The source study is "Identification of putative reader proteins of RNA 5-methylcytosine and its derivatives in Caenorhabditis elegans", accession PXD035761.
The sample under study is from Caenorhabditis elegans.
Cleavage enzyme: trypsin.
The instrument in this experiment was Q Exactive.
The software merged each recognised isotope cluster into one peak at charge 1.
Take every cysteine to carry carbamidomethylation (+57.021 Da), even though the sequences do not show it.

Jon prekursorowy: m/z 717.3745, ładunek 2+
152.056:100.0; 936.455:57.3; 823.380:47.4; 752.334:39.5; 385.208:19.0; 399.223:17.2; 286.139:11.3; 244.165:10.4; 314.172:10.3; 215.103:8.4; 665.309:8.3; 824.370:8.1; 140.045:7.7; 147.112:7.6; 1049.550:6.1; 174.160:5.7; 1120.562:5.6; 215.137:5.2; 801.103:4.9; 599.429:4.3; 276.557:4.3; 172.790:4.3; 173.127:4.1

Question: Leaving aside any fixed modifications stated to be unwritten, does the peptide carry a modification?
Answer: No, there is none to report.

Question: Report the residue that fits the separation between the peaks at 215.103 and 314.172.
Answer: The difference is 99.069, which corresponds to valine (V), residue mass 99.068.

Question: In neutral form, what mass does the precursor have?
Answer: Computed: 1432.734 Da. Method: (m/z − 1.00728) × 2.

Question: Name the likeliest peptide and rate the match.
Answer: VDVAILASGMSASGR, confident, 99%

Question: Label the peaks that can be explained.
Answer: 215.103 b2, 286.139 int. DVA, 314.172 b3, 385.208 b4, 399.223 int. DVAI, 665.309 y7, 752.334 y8, 823.380 y9, 936.455 y10, 1049.550 y11, 1120.562 y12

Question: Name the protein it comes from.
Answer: DNA replication licensing factor mcm-4 (mcm-4, Q95XQ8), residues 741 to 755.

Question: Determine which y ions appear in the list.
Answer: y7, y8, y9, y10, y11 and y12.

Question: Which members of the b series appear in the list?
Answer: b2, b3 and b4.